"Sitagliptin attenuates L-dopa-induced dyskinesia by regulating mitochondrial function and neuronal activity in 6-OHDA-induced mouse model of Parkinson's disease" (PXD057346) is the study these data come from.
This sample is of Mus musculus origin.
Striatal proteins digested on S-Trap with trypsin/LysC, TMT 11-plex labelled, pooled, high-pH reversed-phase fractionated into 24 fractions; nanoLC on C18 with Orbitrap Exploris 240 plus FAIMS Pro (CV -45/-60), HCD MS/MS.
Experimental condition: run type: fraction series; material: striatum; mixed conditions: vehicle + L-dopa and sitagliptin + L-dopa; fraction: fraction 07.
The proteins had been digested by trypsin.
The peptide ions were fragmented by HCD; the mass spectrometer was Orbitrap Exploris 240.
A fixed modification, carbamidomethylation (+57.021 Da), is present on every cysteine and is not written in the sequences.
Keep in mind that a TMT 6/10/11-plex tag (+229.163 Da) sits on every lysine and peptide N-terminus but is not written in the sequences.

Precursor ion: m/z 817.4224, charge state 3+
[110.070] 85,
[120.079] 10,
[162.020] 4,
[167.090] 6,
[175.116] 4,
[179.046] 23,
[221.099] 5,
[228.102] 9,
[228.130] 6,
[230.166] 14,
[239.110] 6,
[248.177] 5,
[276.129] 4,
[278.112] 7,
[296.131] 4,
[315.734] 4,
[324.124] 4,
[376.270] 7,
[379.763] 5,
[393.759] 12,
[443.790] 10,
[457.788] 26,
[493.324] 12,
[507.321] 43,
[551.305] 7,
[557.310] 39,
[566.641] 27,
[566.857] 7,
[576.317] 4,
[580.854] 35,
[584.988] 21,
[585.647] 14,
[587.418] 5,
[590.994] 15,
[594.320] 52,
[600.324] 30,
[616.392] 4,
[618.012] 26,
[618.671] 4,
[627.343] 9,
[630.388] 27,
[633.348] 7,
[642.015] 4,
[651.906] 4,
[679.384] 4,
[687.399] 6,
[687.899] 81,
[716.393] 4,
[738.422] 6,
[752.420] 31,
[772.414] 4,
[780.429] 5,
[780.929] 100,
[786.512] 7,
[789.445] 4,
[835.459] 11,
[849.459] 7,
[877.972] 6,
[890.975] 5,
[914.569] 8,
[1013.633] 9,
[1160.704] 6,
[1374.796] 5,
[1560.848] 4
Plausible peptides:
* KAQQVFVDEGHTVQFVC - 99%
Modified residues: only the fixed ones | Formula: C104[13C]8H174N26[15N]2O31S | Error: -15.3 ppm | Explained intensity: 61% | Organism: Mus musculus | Measured neutral mass: 2449.245 Da | Specificity: one end was not made by the enzyme | Residues whose order the peaks leave open: A2-Q3, T12-F15
Assigned peaks:
  110.070 immonium H
  120.079 immonium F
  179.046 y1
  221.099 internal HT-H2O
  228.130 internal QV
  230.166 cleaved tag
  239.110 internal HT
  276.129 internal QF
  278.112 y2
  296.131 internal GHT
  324.124 internal EGH
  393.759 b3^2
  457.788 b4^2
  507.321 b5^2
  580.854 b6^2
  587.418 b1
  630.388 b7^2
  679.384 b8-NH3^2
  687.899 b8^2
  752.420 b9^2
  772.414 b10-NH3^2
  780.929 b10^2
  786.512 b3
  849.459 b11^2
  890.975 b12-H2O^2
  914.569 b4
  1013.633 b5
  1160.704 b6
  1374.796 b8
  1560.848 b10